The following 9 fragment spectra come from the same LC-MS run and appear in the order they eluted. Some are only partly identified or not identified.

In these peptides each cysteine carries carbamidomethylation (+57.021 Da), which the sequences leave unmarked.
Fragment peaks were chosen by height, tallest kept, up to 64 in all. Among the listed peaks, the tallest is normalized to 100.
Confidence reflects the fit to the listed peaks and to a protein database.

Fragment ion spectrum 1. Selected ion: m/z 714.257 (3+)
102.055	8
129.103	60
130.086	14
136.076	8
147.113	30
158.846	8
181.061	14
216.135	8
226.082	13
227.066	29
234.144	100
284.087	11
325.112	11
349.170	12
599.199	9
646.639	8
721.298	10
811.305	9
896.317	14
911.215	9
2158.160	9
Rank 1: QN[Deamidated]GS[Phospho]NDSDRYSDNEEDSK (prob. 90%)
Monoisotopic mass: 2139.7502 Da; Intensity explained: 80%
Fragment ions: imm E (102.055); y1-H2O (129.103); y1-NH3 (130.086); imm Y (136.076); y1 (147.113); y2-H2O (216.135); b2-H2O (226.082); b2-NH3 (227.066); y2 (234.144); b3-NH3 (284.087); y3 (349.170); b6-H3PO4 (599.199); y6 (721.298)

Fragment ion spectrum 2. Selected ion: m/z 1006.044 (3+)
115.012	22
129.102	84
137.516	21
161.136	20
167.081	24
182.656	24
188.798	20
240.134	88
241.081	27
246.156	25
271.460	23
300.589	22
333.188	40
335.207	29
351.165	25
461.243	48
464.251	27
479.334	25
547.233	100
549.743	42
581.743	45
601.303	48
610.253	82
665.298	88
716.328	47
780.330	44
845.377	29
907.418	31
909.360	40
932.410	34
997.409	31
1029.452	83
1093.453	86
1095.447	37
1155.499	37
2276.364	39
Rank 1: EKLQEEGGGS[Phospho]DEEETGS[Phospho]PSEDGM[Oxidation]QSAR as its M+1 isotope (prob. 60%) / EKLQEEGGGSDEEET[Phospho]GS[Phospho]PSEDGM[Oxidation]QSAR as its M+1 isotope (prob. 25%)
These differ only in where the modification sits.
Fragment ions, assuming the first: b2-H2O (240.134); y2 (246.156); y3 (333.188); y4 (461.243); y10^2+ (547.233); y11-H3PO4^2+ (581.743); y6-CH4SO (601.303); y12-H3PO4^2+ (610.253); y6 (665.298); y7-CH4SO (716.328); y7 (780.330); y8-CH4SO (845.377); y8 (909.360); y9-CH4SO (932.410); y10-CH4SO (1029.452); y10 (1093.453); b10 (1095.447)

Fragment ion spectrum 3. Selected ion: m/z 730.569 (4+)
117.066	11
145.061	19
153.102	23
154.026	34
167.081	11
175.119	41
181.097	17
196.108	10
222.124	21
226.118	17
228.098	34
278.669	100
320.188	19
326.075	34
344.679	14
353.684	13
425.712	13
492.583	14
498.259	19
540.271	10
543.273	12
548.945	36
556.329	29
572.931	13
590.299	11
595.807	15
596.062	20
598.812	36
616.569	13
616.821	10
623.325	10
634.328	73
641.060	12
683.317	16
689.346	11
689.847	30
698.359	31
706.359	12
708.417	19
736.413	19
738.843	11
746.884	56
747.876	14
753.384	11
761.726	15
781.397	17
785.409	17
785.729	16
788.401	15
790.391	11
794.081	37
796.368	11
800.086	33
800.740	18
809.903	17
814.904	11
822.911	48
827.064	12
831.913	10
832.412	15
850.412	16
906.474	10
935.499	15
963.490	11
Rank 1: SGT[Phospho]PPRQGSITS[Phospho]PQANEQSVT[Phospho]PQRR (prob. 60%) / SGT[Phospho]PPRQGSIT[Phospho]SPQANEQSVT[Phospho]PQRR (prob. 15%) / SGTPPRQGS[Phospho]ITS[Phospho]PQANEQSVT[Phospho]PQRR (prob. 5%)
These differ only in where the modification sits.
Fragment ions, assuming the first: a2 (117.066); b2 (145.061); y1 (175.119); int. PQ (226.118); b3-H3PO4 (228.098); y4^2+ (278.669); y5-H3PO4^2+ (320.188); b3 (326.075); b7-H3PO4^2+ (353.684); b9-H3PO4^2+ (425.712); y4 (556.329); y10-H3PO4^2+ (598.812); int. PPRQGS (623.325); y11-H3PO4^2+ (634.328); y11^2+ (683.317); y12-H3PO4^2+ (698.359); b7-H3PO4 (706.359); y13-H3PO4^2+ (746.884); b9-H3PO4 (850.412)

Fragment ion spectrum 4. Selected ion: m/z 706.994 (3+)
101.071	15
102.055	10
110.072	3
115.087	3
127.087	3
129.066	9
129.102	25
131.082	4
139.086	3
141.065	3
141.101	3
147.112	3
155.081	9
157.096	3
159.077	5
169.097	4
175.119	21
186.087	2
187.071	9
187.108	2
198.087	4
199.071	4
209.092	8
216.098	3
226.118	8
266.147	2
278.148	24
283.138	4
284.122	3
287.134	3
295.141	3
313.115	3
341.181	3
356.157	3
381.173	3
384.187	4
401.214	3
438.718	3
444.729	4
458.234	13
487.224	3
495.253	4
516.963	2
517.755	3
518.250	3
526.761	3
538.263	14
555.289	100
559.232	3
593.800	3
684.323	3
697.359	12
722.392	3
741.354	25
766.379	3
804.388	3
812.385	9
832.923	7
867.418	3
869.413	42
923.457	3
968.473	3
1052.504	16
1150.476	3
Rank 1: not identified

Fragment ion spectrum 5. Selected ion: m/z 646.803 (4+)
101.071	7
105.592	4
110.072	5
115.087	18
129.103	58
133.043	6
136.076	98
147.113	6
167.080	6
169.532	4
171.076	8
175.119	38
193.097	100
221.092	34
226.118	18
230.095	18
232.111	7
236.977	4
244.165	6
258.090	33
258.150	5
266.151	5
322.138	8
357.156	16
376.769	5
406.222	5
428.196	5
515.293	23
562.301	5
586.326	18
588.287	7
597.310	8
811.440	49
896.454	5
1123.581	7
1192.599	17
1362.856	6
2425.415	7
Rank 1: GYTDPCVATSLKS[Phospho]PSQPQAPKDR as its M+1 isotope (prob. 75%) / GYTDPCVATS[Phospho]LKSPSQPQAPKDR as its M+1 isotope (prob. 5%)
These differ only in where the modification sits.
Fragment ions, assuming the first: imm Q (101.071); imm C(cam) (133.043); imm Y (136.076); y1 (175.119); a2 (193.097); b2 (221.092); int. QP (226.118); int. PC-CO (230.095); int. PC (258.090); y4^2+ (258.150); b3 (322.138); int. PCV (357.156); y7^2+ (406.222); int. PCVA (428.196); y4 (515.293); y10^2+ (562.301); y5 (586.326); y7 (811.440); y10 (1123.581); y11-H3PO4 (1192.599)

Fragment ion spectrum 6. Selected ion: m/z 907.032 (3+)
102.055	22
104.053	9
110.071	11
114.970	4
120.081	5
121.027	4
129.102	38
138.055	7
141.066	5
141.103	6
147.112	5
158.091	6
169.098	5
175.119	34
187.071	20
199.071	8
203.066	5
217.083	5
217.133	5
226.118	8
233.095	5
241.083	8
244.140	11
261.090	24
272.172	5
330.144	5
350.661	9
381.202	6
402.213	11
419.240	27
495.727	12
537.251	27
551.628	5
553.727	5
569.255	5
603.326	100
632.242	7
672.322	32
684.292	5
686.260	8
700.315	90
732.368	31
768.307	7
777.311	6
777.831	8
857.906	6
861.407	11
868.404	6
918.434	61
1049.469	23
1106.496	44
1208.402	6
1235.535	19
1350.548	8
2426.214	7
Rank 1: SRHSS[Phospho]YPAGTEDDEGMGEEPSPFR as its M+1 isotope (prob. 55%) / SRHS[Phospho]SYPAGTEDDEGMGEEPSPFR as its M+1 isotope (prob. 40%)
These differ only in where the modification sits.
Fragment ions, assuming the first: imm E (102.055); imm M (104.053); imm H (110.071); imm F (120.081); int. PA-CO (141.103); y1-NH3 (158.091); int. PA (169.098); y1 (175.119); int. EG (187.071); int. PAG (226.118); b2 (244.140); b6-H3PO4^2+ (350.661); b3 (381.202); y3-NH3 (402.213); y3 (419.240); b5-H3PO4 (537.251); b10-H2O^2+ (553.727); y5 (603.326); b6-H3PO4 (700.315); y6 (732.368); y7 (861.407); b8-H3PO4 (868.404); y8 (918.434); y9 (1049.469); y10 (1106.496); y11 (1235.535); y12 (1350.548)

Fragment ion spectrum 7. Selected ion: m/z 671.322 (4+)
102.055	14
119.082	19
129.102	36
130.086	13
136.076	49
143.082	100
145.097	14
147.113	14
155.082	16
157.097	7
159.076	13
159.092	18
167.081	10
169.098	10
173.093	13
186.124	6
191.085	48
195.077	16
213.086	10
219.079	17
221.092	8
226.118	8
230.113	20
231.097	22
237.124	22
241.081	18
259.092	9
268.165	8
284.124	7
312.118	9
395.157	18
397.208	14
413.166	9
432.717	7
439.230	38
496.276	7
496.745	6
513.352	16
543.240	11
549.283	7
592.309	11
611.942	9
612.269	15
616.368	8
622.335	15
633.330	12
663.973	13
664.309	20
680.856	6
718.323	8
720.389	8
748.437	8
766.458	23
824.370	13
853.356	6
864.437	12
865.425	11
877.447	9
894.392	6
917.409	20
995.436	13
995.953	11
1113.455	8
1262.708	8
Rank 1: none found

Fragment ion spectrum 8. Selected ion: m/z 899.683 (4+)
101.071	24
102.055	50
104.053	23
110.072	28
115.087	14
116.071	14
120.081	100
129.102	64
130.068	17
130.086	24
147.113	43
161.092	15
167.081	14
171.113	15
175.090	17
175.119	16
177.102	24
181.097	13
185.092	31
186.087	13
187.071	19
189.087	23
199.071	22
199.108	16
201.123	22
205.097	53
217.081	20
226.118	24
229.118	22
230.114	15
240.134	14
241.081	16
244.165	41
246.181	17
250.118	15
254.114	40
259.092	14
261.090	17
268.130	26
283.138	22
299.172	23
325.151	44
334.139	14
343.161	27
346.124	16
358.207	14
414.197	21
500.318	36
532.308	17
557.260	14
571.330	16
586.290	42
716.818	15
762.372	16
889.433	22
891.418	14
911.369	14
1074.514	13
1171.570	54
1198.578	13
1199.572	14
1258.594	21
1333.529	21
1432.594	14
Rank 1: STPSTSTT[Phospho]PTATQPTSLGQLAVQSPGQSNQTTNPK as its M+2 isotope (prob. 20%) / STPSTS[Phospho]TTPTATQPTSLGQLAVQSPGQSNQTTNPK as its M+2 isotope (prob. 10%) / STPS[Phospho]TSTTPTATQPTSLGQLAVQSPGQSNQTTNPK as its M+2 isotope (prob. 5%)
These differ only in where the modification sits.
Fragment ions, assuming the first: imm Q (101.071); y1-H2O (129.102); y1-NH3 (130.086); y1 (147.113); a2 (161.092); b2 (189.087); y2 (244.165); b3-H2O (268.130); int. PGQ (283.138); int. LGQ (299.172); y3 (358.207); int. QPTS (414.197); y11^2+ (586.290); y8 (889.433); y10 (1074.514); y11 (1171.570); precursor^3+ (1198.578); y12 (1258.594)

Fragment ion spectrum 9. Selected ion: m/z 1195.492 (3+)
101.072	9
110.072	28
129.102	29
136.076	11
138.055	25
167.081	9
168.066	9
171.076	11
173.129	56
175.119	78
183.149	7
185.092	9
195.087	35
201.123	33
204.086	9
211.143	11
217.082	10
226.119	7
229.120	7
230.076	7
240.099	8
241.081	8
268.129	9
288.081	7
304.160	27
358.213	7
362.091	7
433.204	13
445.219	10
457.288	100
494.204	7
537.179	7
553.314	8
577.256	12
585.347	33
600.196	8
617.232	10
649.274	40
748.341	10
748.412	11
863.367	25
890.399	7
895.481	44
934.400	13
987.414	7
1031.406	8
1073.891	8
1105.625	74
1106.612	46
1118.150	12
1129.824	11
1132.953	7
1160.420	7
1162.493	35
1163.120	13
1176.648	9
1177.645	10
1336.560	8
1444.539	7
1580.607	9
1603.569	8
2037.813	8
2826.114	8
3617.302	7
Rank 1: HGS[Phospho]S[Phospho]RSVVDMDLDDTDDGDDNAPLFYQPGKR as its M+2 isotope (prob. 30%) / HGS[Phospho]SRS[Phospho]VVDMDLDDTDDGDDNAPLFYQPGKR as its M+2 isotope (prob. 30%) / HGSS[Phospho]RS[Phospho]VVDMDLDDTDDGDDNAPLFYQPGKR as its M+2 isotope (prob. 25%)
These differ only in where the modification sits.
Fragment ions, assuming the first: imm Q (101.072); imm H (110.072); imm Y (136.076); y1 (175.119); int. PL-CO (183.149); b2 (195.087); int. DL-CO (201.123); int. PL (211.143); int. DT (217.082); int. QP (226.119); int. DL (229.120); int. DN (230.076); int. PLF (358.213); b3 (362.091); y4 (457.288); b9-H3PO4^2+ (494.204); y9^2+ (553.314); y5 (585.347); b10-NH3^2+ (600.196); b11-H3PO4^2+ (617.232); y6 (748.412); y7 (895.481); b9-H3PO4 (987.414); y9 (1105.625); y10 (1176.648); y10 iso1 (1177.645); b12 (1444.539)

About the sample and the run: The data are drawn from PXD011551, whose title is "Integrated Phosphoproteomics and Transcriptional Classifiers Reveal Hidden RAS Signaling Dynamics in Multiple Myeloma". The biological material was derived from Homo sapiens. Cells lysed in guanidine HCl, trypsin digested, desalted on C18, phosphopeptides enriched by Fe3+-IMAC; nanoLC 3.5 h gradient on C18, Q Exactive Plus, data-dependent HCD, label-free. The sample: health: multiple myeloma; strain: MM.1S; extract: phosphopeptide enrichment (Fe3+-IMAC). Digested with trypsin. The instrument in this experiment was Q Exactive Plus; ions were fragmented by HCD.